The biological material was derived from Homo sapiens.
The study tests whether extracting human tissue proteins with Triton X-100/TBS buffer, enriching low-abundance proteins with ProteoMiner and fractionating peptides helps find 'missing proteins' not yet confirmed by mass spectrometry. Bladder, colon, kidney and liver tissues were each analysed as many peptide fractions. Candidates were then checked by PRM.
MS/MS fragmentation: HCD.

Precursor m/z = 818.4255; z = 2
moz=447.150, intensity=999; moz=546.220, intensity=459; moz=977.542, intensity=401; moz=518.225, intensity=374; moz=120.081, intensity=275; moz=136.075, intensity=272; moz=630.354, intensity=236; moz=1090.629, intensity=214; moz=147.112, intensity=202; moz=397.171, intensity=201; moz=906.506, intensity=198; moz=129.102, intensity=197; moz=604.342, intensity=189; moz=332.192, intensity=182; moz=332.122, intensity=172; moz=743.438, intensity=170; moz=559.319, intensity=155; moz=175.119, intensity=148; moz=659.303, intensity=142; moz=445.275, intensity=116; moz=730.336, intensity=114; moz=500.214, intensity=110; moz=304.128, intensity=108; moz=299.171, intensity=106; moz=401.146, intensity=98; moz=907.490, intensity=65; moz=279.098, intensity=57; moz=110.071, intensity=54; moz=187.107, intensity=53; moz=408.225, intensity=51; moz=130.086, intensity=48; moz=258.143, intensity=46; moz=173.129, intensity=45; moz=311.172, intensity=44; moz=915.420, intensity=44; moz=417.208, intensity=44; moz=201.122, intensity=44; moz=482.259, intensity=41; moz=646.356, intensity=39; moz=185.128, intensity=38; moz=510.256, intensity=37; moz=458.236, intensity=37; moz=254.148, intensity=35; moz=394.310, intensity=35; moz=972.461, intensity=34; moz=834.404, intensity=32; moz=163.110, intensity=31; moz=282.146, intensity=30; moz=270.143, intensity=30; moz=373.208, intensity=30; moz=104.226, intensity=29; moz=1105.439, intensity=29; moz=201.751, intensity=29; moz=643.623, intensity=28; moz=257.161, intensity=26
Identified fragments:
147.112 → y1
332.192 → y3
445.275 → y4
559.319 → y5
630.354 → y6
743.438 → y7
906.506 → y8
977.542 → y9
1090.629 → y10
332.122 → b3
447.150 → b4
546.220 → b5
659.303 → b6
730.336 → b7
129.102 → y1-H2O
130.086 → y1-NH3
257.161 → y2-H2O
258.143 → y2-NH3
304.128 → a3
518.225 → a5
185.128 → internal-IA
279.098 → internal-YD
299.171 → internal-LAN
136.075 → Y immonium
Peptide candidates:
1. (-17.03)-QGYDVIAYLANIGQK (firm, 99%)
Modified residues: cyclisation to pyroglutamate on the N-terminus; Precursor error: +3.7 ppm; Matched intensity: 72%; Residues whose order the peaks leave open: Q1-Y3, G13-Q14